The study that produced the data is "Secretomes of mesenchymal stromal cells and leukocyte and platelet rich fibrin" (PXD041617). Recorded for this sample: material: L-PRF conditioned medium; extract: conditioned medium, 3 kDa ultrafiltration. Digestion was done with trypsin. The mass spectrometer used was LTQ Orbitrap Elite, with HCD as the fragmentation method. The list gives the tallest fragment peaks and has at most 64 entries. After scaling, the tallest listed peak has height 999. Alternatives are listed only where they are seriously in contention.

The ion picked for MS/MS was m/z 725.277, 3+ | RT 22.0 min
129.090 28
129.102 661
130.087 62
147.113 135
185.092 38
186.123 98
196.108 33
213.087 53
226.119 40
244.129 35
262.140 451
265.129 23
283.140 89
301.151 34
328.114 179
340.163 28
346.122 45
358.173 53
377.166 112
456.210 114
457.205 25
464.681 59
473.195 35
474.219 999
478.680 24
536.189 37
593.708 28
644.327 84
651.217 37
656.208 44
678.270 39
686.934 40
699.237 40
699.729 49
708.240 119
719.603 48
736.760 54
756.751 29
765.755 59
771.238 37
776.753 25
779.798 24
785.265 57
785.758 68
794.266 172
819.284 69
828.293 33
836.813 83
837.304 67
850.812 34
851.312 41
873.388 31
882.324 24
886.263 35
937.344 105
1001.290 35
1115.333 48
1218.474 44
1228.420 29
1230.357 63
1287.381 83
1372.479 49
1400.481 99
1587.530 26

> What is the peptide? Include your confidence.
DGKGDAC[+57.0215]DHDDDNDGIPDDK
Match confidence: almost certain

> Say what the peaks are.
129.102 → y_1-H2O
130.087 → y_1-NH3
147.113 → y_1
185.092 → internal PD-CO
186.123 → internal GK
213.087 → internal PD
244.129 → y_2-H2O
262.140 → y_2
283.140 → b_3-H2O
301.151 → b_3
328.114 → internal PDD
340.163 → b_4-H2O
358.173 → b_4
377.166 → y_3
456.210 → y_4-H2O
473.195 → b_5
474.219 → y_4
478.680 → b_9(2+)
536.189 → b_10(2+)
593.708 → b_11(2+)
644.327 → y_6
651.217 → b_12(2+)
678.270 → y_12(2+)
686.934 → y_19(3+)
699.237 → b_13-H2O(2+)
699.729 → b_13-NH3(2+)
708.240 → b_13(2+)
719.603 → p-NH3(3+)
756.751 → b_14-H2O(2+)
765.755 → b_14(2+)
785.265 → b_15-H2O(2+)
785.758 → b_15-NH3(2+)
794.266 → b_15(2+)
819.284 → b_8
850.812 → b_16(2+)
851.312 → y_15(2+)
873.388 → y_8
937.344 → y_17(2+)
1218.474 → y_11
1587.530 → b_15